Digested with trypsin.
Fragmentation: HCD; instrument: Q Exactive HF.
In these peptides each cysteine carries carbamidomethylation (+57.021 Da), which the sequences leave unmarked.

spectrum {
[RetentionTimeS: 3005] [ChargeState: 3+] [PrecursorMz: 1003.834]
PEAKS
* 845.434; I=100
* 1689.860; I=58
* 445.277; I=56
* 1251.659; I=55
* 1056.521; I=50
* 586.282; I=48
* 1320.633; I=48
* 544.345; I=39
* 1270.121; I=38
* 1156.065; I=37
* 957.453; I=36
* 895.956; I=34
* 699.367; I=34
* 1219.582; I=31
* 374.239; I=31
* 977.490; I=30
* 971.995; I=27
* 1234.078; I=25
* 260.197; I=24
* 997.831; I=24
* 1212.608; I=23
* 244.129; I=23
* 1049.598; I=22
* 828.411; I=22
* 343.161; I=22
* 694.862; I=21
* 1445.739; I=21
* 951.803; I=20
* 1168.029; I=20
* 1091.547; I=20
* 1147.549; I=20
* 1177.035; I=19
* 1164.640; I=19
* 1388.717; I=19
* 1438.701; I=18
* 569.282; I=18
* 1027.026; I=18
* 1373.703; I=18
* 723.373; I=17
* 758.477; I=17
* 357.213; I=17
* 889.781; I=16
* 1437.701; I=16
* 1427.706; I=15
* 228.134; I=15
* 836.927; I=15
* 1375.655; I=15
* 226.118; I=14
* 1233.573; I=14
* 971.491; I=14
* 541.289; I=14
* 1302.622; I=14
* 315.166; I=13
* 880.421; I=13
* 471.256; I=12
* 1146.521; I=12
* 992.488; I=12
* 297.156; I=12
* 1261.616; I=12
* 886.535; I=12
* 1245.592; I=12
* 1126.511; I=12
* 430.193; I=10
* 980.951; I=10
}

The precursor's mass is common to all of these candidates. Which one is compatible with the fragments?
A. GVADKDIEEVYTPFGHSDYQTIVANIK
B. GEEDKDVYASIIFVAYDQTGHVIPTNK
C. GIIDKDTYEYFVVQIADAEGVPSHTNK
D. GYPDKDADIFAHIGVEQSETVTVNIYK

GVADKDIEEVYTPFGHSDYQTIVANIK, labeled A.

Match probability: 0.99
Fragment matches: 228.134 -> b3, 244.129 -> DK internal, 260.197 -> y2, 315.166 -> a4, 343.161 -> b4, 357.213 -> y3-NH3, 374.239 -> y3, 430.193 -> ADKD internal, 445.277 -> y4, 471.256 -> b5, 544.345 -> y5, 586.282 -> b6, 694.862 -> y12 2+, 699.367 -> b7, 723.373 -> y13 2+, 758.477 -> y7, 828.411 -> b8, 836.927 -> y15-NH3 2+, 845.434 -> y15 2+, 886.535 -> y8, 895.956 -> y16 2+, 951.803 -> y25 3+, 957.453 -> b9, 977.490 -> y17 2+, 980.951 -> b18 2+, 997.831 -> precursor-H2O 3+, 1027.026 -> y18 2+, 1049.598 -> y9, 1056.521 -> b10, 1091.547 -> y19 2+, 1126.511 -> b20 2+, 1147.549 -> y20-NH3 2+, 1156.065 -> y20 2+, 1168.029 -> b21-H2O 2+, 1177.035 -> b21 2+, 1212.608 -> y21 2+, 1219.582 -> b11, 1233.573 -> b22 2+, 1234.078 -> b22 2+ M+1, 1251.659 -> y11, 1261.616 -> y22-NH3 2+, 1270.121 -> y22 2+, 1302.622 -> b12-H2O, 1320.633 -> b12, 1375.655 -> b25 2+, 1388.717 -> y12, 1445.739 -> y13, 1689.860 -> y15